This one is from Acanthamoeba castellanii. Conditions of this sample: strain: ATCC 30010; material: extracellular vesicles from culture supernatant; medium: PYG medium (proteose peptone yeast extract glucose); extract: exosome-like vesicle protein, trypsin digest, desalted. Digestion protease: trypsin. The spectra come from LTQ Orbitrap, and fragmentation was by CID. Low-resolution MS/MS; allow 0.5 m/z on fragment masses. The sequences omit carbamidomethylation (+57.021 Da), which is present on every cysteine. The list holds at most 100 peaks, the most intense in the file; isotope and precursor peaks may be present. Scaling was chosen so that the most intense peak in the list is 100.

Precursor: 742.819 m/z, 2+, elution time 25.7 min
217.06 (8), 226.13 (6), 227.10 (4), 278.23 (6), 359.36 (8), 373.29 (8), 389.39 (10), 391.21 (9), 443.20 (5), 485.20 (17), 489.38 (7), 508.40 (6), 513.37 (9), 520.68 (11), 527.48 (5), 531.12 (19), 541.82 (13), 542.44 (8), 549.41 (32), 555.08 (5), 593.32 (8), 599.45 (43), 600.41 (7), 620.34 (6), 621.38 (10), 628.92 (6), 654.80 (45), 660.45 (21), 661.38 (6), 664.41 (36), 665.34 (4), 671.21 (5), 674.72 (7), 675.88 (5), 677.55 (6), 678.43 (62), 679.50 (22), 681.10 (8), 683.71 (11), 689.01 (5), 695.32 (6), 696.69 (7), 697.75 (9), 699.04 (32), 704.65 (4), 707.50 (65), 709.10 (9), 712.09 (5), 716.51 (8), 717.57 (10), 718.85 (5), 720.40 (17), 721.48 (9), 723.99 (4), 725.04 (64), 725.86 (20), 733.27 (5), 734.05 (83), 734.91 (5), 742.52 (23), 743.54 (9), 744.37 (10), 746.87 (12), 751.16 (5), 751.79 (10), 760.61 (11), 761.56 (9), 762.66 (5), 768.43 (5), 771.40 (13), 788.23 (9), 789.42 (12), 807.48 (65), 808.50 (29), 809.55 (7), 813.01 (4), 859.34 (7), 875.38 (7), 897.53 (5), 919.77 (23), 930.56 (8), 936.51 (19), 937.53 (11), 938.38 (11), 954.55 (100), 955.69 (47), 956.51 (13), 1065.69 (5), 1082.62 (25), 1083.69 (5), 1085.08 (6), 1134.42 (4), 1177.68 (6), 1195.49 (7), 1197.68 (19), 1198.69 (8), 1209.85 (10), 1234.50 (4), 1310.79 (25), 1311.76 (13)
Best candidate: ASEDKFEECVDR (99%)
Theoretical neutral mass: 1483.6249 Da
Explained intensity: 48%
From protein: Choice-of-anchor A domain-containing protein (ACA1_164810, L8GRM4)
Explained peaks: 389.39 is y3; 513.37 is b5-H2O; 541.82 is y8 2+; 549.41 is y4; 599.45 is y9 2+; 660.45 is b6-H2O or y5-H2O; 678.43 is y5 or b6; 707.50 is y11 2+; 734.05 is parent-H2O 2+; 789.42 is y6-H2O or b7-H2O; 807.48 is y6; 808.50 is y6 isotope; 936.51 is b8; 954.55 is y7; 955.69 is y7 isotope; 1065.69 is y8-NH3; 1082.62 is y8; 1083.69 is y8 isotope; 1177.68 is b10-H2O; 1195.49 is b10; 1197.68 is y9; 1198.69 is y9 isotope; 1310.79 is b11; 1311.76 is b11 isotope